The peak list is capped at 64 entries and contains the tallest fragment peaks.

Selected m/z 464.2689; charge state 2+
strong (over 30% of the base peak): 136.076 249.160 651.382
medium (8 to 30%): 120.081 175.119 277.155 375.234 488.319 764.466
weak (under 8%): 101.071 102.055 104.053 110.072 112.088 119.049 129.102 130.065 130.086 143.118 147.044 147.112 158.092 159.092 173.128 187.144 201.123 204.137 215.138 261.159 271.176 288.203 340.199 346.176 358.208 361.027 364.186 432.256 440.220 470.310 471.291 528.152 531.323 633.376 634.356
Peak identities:
175.119 → y1 +R
288.203 → y2 +L
375.234 → y3 +S
488.319 → y4 +L
651.382 → y5 +Y
764.466 → y6 +L
277.155 → b2 +YL
440.220 → b3 +Y
158.092 → y1-NH3
271.176 → y2-NH3
358.208 → y3-NH3
470.310 → y4-H2O
471.291 → y4-NH3
633.376 → y5-H2O
634.356 → y5-NH3
249.160 → a2
173.128 → internal LS-CO
201.123 → internal LS
346.176 → internal YLS-H2O
364.186 → internal YLS
112.088 → immonium R-NH3
136.076 → immonium Y
Plausible peptides:
1. YLYLSLR (near certain, 99%)
PTMs: none | Molecular formula: C45H70N10O11 | Precursor mass error: +0.7 ppm | Protein: Adhesion G protein-coupled receptor B2 (Adgrb2, Q8CGM1) | Organism: Mus musculus | Observed mass: 926.523 Da

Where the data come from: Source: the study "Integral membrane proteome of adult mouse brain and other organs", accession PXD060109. Species sampled: Mus musculus. Recorded for this sample: genotype: wild type; material: forebrain; extract: integral membrane fraction (carbonate-extracted); time: adult. Proteins were subjected to digestion with trypsin.